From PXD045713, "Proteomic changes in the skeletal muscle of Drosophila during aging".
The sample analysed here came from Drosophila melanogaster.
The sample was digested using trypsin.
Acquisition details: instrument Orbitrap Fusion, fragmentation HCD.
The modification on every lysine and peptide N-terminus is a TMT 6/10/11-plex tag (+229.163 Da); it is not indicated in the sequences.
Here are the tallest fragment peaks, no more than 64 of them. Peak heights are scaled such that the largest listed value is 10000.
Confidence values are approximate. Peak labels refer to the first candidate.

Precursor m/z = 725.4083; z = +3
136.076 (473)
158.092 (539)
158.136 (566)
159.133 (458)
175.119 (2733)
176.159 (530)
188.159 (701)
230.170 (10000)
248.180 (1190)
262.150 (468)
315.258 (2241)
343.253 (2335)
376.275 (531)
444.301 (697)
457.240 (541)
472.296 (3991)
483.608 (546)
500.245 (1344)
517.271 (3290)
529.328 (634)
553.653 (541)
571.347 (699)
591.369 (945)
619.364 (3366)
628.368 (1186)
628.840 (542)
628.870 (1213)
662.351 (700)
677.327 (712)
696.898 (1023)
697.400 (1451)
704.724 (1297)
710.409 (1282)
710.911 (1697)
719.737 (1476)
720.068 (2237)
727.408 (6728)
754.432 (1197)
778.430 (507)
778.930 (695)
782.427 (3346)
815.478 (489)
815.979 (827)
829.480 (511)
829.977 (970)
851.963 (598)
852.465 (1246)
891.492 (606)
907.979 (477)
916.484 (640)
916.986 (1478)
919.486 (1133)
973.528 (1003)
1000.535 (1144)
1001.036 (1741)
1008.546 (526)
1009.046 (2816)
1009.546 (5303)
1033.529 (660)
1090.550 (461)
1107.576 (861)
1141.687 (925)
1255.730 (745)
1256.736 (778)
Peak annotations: 136.076 immonium Y; 158.092 y1-NH3; 175.119 y1; 230.170 tag ion; 262.150 y2; 315.258 a1; 343.253 b1; 444.301 a2; 472.296 b2; 500.245 y5-NH3; 517.271 y5; 529.328 NGK internal; 571.347 y9++; 591.369 a3; 619.364 b3; 628.368 y10++; 628.870 y10++ M+1; 696.898 y11++; 697.400 y11++ M+1; 719.737 precursor-NH3+++; 720.068 precursor-NH3+++ M+1; 727.408 y7; 754.432 a4; 778.430 y12++; 778.930 y12++ M+1; 782.427 b4; 829.480 b10++; 829.977 b10++ M+1; 851.963 y13++; 891.492 a5; 907.979 y14-NH3++; 916.484 y14++; 919.486 b5; 1033.529 b6; 1090.550 b7; 1141.687 y9; 1255.730 y10; 1256.736 y10 M+1
Possible sequences: {"IEFYHNGKPLPSASR": "secure"}
Modified residues: only the fixed ones; Calculated monoisotopic mass: 2173.2050 Da; Intensity explained: 68%; Bonds covered: 11 of 14; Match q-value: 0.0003; Species: Drosophila melanogaster; Observed mass: 2173.203 Da; Residues the ladder does not order: P9-L10, P11-A13